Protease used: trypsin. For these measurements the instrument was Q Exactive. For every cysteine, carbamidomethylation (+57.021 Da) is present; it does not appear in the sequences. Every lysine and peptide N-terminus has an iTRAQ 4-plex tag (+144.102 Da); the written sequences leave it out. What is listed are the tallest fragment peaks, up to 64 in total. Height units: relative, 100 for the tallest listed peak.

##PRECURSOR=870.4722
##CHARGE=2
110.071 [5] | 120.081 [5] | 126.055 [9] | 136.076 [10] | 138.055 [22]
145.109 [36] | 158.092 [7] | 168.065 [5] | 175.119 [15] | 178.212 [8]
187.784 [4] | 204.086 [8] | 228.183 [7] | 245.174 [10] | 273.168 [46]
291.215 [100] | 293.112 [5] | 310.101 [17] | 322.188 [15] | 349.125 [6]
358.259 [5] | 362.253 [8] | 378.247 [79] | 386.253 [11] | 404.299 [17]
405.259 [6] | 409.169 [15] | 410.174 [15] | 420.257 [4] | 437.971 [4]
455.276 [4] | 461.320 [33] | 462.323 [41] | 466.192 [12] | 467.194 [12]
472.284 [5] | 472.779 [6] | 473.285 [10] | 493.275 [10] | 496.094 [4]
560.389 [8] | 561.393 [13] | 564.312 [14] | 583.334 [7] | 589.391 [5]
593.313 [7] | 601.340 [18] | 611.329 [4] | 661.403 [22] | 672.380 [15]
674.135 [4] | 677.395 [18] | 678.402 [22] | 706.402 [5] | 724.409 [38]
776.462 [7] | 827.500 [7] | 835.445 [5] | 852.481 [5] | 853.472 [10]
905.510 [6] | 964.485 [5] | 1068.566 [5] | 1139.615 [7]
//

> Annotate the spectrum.
- 136.08: imm(Y)
- 145.11: intact tag
- 245.17: a1
- 273.17: b1
- 291.22: y1
- 293.11: int(YE)
- 358.26: a2
- 378.25: y2
- 386.25: b2
- 455.28: b3-H2O
- 473.29: b3
- 493.28: y3
- 564.31: y4
- 583.33: b4-H2O
- 601.34: b4
- 672.38: b5
- 677.40: y5
- 776.46: y6
- 835.45: b6
- 905.51: y7
- 964.49: b7
- 1068.57: y8
- 1139.62: y9

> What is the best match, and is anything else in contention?
QISQAYEVLADSK
Chance of being right: 0.99